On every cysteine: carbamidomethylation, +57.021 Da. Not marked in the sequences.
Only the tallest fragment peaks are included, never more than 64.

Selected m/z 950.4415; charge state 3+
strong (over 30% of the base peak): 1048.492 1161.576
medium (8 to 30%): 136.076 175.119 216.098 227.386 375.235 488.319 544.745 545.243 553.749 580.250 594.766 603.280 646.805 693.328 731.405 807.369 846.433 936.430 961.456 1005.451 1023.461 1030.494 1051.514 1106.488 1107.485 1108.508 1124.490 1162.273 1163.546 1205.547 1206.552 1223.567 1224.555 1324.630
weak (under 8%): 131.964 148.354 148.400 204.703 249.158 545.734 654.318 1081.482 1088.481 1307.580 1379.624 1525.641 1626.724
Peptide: VNNDHINESTVSSQYLSDDNELSLR
Confidence: near certain
Molecular formula: C117H185N35O48
Calculated mass: 2848.3111 Da
Share of listed intensity explained: 78%
Cleavages seen: 16 of 24
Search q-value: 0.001
Observed mass: 2848.303 Da
Residues the ladder does not order: V1-H5, S12-Q14, N20-E21, S23-L24
Fragment ions: imm Y 136.08 | y1 175.12 | int(SQ) 216.10 | y3 375.24 | y4 488.32 | b10-H2O^2 553.75 | b5 580.25 | b11-H2O^2 603.28 | b12-H2O^2 646.81 | y11-NH3^2 654.32 | b6 693.33 | y6 731.41 | b7 807.37 | y7 846.43 | b8 936.43 | y8 961.46 | b9-H2O 1005.45 | b9 1023.46 | y9-H2O 1030.49 | y9 1048.49 | b10-H2O 1106.49 | b10-NH3 1107.49 | b10 1124.49 | y10 1161.58 | b11-H2O 1205.55 | b11-NH3 1206.55 | b11 1223.57 | y11 1324.63 | b13-H2O 1379.62

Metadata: Species in the dataset: Escherichia coli and Saccharomyces cerevisiae. Conditions of this sample: material: recombinant Trx-Pol32 RBM (aa 248-264) fusion protein expressed in E. coli; treatment: in vitro kinase reaction with TAP-tagged Rim11. For digestion, trypsin was used. Peptides were fragmented with HCD and the spectra were recorded on Orbitrap Exploris 480.